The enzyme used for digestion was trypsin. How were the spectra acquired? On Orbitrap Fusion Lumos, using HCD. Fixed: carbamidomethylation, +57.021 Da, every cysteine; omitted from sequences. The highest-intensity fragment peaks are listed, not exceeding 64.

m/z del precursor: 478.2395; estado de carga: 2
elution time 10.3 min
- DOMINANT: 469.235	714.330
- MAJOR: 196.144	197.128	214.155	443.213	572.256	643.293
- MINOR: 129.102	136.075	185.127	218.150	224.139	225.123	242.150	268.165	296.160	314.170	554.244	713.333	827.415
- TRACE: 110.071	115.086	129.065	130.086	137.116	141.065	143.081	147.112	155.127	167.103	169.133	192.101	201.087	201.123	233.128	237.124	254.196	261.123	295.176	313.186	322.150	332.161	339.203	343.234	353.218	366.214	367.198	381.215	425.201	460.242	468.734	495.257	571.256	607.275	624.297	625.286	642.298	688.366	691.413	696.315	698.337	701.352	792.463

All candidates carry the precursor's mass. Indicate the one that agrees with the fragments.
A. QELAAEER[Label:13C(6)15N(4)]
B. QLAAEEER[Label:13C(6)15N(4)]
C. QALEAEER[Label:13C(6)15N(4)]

Option B: QLAAEEER[Label:13C(6)15N(4)].

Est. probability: 99%
Peak annotations:
internal AA-CO 115.09
internal AA 143.08
y1 185.13
internal AE 201.09
a2 214.16
b2-H2O 224.14
b2-NH3 225.12
b2 242.15
b3-H2O 295.18
b3-NH3 296.16
b3 313.19
y2 314.17
y5^2+ 322.15
b4-H2O 366.21
b4-NH3 367.20
y3-H2O 425.20
y3 443.21
parent-H2O^2+ 469.24
b5-H2O 495.26
y4-H2O 554.24
y4 572.26
b6-H2O 624.30
b6-NH3 625.29
y5 643.29
y6-H2O 696.32
y6 714.33
y7 827.42